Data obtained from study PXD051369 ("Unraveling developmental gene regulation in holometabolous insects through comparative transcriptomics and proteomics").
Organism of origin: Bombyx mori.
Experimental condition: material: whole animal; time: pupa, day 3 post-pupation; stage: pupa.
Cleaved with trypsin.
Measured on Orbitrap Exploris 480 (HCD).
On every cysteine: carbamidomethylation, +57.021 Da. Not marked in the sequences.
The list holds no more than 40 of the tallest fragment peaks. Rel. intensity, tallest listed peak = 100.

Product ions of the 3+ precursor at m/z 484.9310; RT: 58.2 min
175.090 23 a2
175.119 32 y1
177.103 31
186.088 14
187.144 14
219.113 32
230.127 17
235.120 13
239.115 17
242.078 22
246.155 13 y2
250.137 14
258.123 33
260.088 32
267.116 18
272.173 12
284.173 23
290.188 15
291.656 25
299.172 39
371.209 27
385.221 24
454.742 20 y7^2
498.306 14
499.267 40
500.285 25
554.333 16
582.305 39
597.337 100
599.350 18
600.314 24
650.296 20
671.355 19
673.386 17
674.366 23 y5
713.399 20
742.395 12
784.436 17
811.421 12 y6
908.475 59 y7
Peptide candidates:
1. MALTKPHWIEAR (0.80)
2. something else (0.20)
Precursor neutral mass: 1451.771 Da